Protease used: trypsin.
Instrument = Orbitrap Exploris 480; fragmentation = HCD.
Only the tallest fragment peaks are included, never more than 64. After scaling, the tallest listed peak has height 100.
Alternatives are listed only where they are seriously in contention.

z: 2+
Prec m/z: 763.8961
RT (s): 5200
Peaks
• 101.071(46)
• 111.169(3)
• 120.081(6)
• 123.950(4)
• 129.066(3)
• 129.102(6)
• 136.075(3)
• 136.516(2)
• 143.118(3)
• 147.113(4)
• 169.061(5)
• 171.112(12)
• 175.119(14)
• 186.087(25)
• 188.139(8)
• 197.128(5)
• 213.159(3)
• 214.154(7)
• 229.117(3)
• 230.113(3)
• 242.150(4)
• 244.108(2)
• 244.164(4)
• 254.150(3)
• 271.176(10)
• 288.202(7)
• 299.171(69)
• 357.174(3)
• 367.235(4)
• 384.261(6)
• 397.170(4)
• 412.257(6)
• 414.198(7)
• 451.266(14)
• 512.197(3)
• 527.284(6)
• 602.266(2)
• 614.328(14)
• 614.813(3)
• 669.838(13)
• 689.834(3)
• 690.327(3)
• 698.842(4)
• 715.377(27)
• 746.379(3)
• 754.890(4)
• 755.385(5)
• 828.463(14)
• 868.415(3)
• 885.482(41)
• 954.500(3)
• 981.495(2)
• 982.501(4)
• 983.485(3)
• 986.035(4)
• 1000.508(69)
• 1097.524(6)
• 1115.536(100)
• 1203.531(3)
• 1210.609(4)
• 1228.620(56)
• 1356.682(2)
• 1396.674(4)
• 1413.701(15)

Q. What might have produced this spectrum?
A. IGQLDN[Deamidated]GLTYYIR
Probability: 99%

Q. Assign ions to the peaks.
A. 175.119 [y(1)]; 288.202 [y(2)]; 451.266 [y(3)]; 614.328 [y(4)]; 715.377 [y(5)]; 828.463 [y(6)]; 885.482 [y(7)]; 1000.508 [y(8)]; 1115.536 [y(9)]; 1228.620 [y(10)]; 614.813 [y(10)++]; 1356.682 [y(11)]; 1413.701 [y(12)]; 171.112 [b(2)]; 299.171 [b(3)]; 412.257 [b(4)]; 527.284 [b(5)]; 982.501 [y(8)-H2O]; 983.485 [y(8)-NH3]; 1097.524 [y(9)-H2O]; 1210.609 [y(10)-H2O]; 669.838 [y(11)-H2O++]; 1396.674 [y(12)-NH3]; 698.842 [y(12)-NH3++]; 143.118 [a(2)]; 271.176 [a(3)]; 384.261 [a(4)]; 754.890 [precursor-H2O++]; 755.385 [precursor-NH3++]; 186.087 [int. GQ]; 214.154 [int. QL-CO]; 229.117 [int. LD]; 242.150 [int. QL]; 357.174 [int. QLD]; 414.198 [int. GQLD]; 101.071 [Imm-Q]; 136.075 [Imm-Y]

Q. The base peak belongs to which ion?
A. The peak at m/z 1115.536 is the ion y(9), which here means the last 9 residues (DNGLTYYIR), charge 1+.

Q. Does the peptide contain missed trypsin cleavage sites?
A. Missed sites: 0.

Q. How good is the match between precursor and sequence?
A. Since the calculated m/z is 763.8961, the error works out to 0.0 ppm.

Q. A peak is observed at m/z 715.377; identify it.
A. m/z 715.377 is y(5): the last 5 residues (TYYIR), charge 1+.